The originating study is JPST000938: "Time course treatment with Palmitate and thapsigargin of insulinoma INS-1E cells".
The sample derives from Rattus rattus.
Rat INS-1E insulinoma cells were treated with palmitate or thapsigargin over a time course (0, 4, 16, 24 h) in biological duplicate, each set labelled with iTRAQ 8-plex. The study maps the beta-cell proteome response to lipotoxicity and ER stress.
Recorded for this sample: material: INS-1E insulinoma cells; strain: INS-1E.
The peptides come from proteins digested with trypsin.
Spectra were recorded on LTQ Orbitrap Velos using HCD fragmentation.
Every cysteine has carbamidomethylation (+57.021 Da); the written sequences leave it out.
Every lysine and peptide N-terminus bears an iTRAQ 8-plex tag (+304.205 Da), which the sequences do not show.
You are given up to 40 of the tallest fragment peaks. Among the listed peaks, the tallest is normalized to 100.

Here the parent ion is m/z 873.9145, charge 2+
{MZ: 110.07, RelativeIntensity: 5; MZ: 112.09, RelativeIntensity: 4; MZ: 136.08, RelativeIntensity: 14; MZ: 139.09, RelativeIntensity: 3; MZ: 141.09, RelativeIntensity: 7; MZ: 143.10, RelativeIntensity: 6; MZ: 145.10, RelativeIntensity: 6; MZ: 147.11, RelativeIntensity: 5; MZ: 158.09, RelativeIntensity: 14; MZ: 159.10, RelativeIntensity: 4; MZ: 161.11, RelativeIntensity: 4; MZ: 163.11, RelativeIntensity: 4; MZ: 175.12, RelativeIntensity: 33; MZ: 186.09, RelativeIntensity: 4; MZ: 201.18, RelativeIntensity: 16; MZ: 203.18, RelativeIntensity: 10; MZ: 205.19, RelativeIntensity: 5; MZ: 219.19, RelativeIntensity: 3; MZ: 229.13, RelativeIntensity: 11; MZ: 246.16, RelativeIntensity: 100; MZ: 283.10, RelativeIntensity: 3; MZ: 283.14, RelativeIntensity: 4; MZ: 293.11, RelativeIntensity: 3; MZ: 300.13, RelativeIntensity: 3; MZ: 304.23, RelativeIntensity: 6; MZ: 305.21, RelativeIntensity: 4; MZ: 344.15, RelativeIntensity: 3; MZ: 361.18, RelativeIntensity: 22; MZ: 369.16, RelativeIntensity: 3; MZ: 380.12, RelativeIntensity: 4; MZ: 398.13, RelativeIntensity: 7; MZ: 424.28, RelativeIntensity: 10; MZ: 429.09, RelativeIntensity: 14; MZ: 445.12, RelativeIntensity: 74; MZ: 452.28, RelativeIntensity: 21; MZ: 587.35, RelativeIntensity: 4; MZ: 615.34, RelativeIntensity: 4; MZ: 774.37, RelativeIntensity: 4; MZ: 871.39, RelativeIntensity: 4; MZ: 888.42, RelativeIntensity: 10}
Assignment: FYEDNGQLDDAR - very high
PTMs: only the fixed ones
Monoisotopic mass: 1745.8163 Da
Mass error: -1.1 ppm
Intensity explained: 59%
Backbone bonds with an ion: 7 of 11
Ion assignments: [(175.12, "y1"), (246.16, "y2"), (361.18, "y3"), (774.37, "y7"), (888.42, "y8"), (452.28, "b1"), (615.34, "b2"), (158.09, "y1-NH3"), (229.13, "y2-NH3"), (344.15, "y3-NH3"), (871.39, "y8-NH3"), (424.28, "a1"), (587.35, "a2"), (186.09, "internal GQ"), (293.11, "internal YE"), (300.13, "internal NGQ"), (112.09, "immonium R-NH3"), (136.08, "immonium Y"), (305.21, "cleaved tag")]